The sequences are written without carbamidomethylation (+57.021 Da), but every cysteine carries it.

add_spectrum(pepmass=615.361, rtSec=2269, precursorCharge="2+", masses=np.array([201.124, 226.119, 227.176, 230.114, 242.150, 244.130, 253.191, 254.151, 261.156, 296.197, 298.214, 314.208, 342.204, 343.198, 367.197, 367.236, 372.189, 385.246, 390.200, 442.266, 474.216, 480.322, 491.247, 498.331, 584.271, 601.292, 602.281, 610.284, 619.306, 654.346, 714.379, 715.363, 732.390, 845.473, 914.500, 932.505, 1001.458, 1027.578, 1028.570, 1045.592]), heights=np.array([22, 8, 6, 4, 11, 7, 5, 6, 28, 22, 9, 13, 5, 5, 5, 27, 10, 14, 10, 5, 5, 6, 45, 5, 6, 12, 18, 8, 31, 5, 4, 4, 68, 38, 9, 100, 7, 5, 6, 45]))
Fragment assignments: 261.16 y2, 390.20 y3, 491.25 y4, 619.31 y5, 732.39 y6, 845.47 y7, 932.51 y8, 1045.59 y9, 298.21 b3, 385.25 b4, 498.33 b5, 244.13 y2-NH3, 372.19 y3-H2O, 474.22 y4-NH3, 601.29 y5-H2O, 602.28 y5-NH3, 714.38 y6-H2O, 715.36 y6-NH3, 914.50 y8-H2O, 1027.58 y9-H2O, 1028.57 y9-NH3, 367.24 b4-H2O, 480.32 b5-H2O, 201.12 internal IS, 227.18 internal II, 230.11 internal QT, 242.15 internal LQ, 296.20 internal IIS-H2O, 314.21 internal IIS, 343.20 internal LQT, 442.27 internal SLLQ
Leading candidate: AIISLLQTENK, confident
PTMs: none; Molecular formula: C54H96N14O18; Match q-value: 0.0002; Source protein: Apolipophorin isoform X1 (LOC113521068, A0A6J1X726); Order taken from the database: A1-I2, N10-K11

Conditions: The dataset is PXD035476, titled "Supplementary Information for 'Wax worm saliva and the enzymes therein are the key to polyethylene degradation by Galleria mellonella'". The origin of the sample is Galleria mellonella. Digestion of the proteins employed trypsin. MS instrument: Q Exactive HF.